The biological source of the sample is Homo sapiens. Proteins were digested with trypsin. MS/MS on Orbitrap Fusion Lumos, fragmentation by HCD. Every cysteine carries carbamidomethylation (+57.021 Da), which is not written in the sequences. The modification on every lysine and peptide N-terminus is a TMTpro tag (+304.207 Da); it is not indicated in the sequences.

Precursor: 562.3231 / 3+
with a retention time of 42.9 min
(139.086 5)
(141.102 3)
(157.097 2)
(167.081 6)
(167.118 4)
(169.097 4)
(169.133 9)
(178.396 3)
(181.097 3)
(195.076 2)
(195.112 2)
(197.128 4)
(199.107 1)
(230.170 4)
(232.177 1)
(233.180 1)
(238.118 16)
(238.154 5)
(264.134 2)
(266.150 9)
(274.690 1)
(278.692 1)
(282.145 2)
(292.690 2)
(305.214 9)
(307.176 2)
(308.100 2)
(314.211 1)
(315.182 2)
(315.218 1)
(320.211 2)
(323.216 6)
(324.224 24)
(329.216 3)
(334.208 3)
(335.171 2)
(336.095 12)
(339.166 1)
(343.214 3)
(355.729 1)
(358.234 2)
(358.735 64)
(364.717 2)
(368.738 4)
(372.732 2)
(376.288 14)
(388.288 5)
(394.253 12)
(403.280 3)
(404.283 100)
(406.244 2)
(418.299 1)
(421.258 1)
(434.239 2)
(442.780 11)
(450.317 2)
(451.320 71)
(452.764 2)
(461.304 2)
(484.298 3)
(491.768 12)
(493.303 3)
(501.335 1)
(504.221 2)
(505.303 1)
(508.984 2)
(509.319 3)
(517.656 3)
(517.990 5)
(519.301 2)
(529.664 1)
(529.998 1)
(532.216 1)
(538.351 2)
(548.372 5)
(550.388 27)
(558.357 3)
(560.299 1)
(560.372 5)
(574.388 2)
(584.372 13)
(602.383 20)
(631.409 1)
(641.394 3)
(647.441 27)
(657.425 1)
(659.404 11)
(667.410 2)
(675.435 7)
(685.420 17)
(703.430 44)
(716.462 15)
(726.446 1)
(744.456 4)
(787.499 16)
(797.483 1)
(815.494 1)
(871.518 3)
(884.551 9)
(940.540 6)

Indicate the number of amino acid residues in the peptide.
10 amino acid residues.

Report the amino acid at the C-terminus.
The residue is lysine (K).

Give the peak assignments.
PA-CO internal 141.10
PA internal 169.10
PV-CO internal 169.13
PT-H2O internal 181.10
PV internal 197.13
PT internal 199.11
tag ion 305.21
y3^2 324.22
PAS[Phospho] internal 336.10
y4-H3PO4^2 358.74
a1 376.29
y5-H3PO4^2 394.25
b1 404.28
y5-H2O^2 434.24
y6-H3PO4^2 442.78
y1 451.32
y6^2 491.77
y7-H3PO4^2 493.30
b2 501.34
precursor-H3PO4^3 529.66
precursor-H3PO4^3 isotope 530.00
PAS[Phospho]PV internal 532.22
y2 550.39
a3 574.39
b3-H2O 584.37
b3 602.38
y3 647.44
a4 675.44
b4-H2O 685.42
b4 703.43
y4-H3PO4 716.46
y5-H3PO4 787.50
b6 871.52
y6-H3PO4 884.55
b7-H3PO4 940.54

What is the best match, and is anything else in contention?
1. VPTTPAS[Phospho]PVK 99%

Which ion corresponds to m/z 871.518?
The signal at m/z 871.518 is annotated b6: the first 6 residues (VPTTPA), charge 1+.

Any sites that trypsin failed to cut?
No missed sites.

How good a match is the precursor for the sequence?
From the calculated m/z, 562.3225, an error of +1.0 ppm follows.